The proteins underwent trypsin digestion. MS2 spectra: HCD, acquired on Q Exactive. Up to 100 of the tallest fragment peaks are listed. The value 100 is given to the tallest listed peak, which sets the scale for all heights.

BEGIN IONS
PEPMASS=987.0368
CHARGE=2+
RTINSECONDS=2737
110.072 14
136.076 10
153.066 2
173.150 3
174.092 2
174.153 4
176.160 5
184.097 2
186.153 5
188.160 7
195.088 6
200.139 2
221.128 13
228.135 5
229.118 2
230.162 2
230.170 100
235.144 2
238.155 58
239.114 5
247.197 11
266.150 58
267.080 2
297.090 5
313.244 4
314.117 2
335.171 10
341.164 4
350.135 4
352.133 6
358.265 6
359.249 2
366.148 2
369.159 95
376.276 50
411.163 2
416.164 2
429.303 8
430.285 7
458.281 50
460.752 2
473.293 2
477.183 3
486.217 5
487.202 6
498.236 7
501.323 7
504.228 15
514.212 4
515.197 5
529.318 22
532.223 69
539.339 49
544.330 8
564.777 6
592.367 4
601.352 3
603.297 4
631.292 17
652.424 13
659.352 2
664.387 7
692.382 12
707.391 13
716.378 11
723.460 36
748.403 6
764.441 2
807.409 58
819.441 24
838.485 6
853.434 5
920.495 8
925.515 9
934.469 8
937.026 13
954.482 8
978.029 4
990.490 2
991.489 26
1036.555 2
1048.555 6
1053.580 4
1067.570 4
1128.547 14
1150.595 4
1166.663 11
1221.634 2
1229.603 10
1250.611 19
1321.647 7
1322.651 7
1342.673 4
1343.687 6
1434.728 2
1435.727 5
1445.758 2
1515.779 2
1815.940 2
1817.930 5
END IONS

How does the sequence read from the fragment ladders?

The 2+ precursor ion, m/z 987.0368, has neutral mass 1972.059 Da.

y series, C-terminal residue first, counted from water plus a proton (19.018):
y1 376.276: +357.258 = K(+229.16)
y2 539.339: +163.063 = Y
y3 652.424: +113.085 = L/I
y4 723.460: +71.036 = A
y5 838.485: +115.025 = D
y6 925.515: +87.030 = S
y7 1053.580: +128.065 = Q
y8 1166.663: +113.083 = L/I
y ion 1515.779: +349.116 = a stretch that the mass alone does not identify
The gap from the last y ion to the whole peptide (MH+) is 457.29, which corresponds to possibly D + L/I, or E + V, after taking off the terminal +229.16 (order not shown)

From the N-terminus, the b series, with one proton (1.007) as its origin:
b ion 458.281: +457.274 = possibly D + L/I, or E + V, or M + P, after taking off the terminal +229.16 (order not shown)
b ion 529.318: +71.037 = A
b ion 692.382: +163.064 = Y
b ion 807.409: +115.027 = D
b ion 920.495: +113.086 = L/I
b ion 1048.555: +128.060 = Q
b ion 1250.611: +202.056 = possibly D + S (order not shown)
b ion 1321.647: +71.036 = A
b ion 1434.728: +113.081 = L/I
From the final b ion to the whole peptide (MH+ minus water): 520.33 = possibly K(+229.16) + Y (order not shown)

What the steps support is [gap 457.274]AYDLQSDALYK(+229.16); they leave the rest open. Mass does not tell L from I, so L stands for either.

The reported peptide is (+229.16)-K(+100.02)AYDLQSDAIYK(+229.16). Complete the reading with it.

(+229.16)-K(+100.02) accounts for the 457.274 gap (calc. 457.274).
Peptide mass: 1972.056 Da (calculated).

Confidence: 90%
Peak assignments:
230.17,whole tag
807.41,b4
458.28,b1
376.28,y1
539.34,y2
723.46,y4
529.32,b2
1250.61,b8
652.42,y3
692.38,b3
1166.66,y8
136.08,immonium Y
925.52,y6
920.50,b5
1322.65,b9 isotope
1321.65,b9
664.39,a3
501.32,a2
430.29,a1
1048.56,b6
358.27,y1-H2O
838.49,y5
1053.58,y7
350.14,int AYD
978.03,precursor-H2O++
359.25,y1-NH3
1434.73,b10
1036.56,y7-NH3
1515.78,y11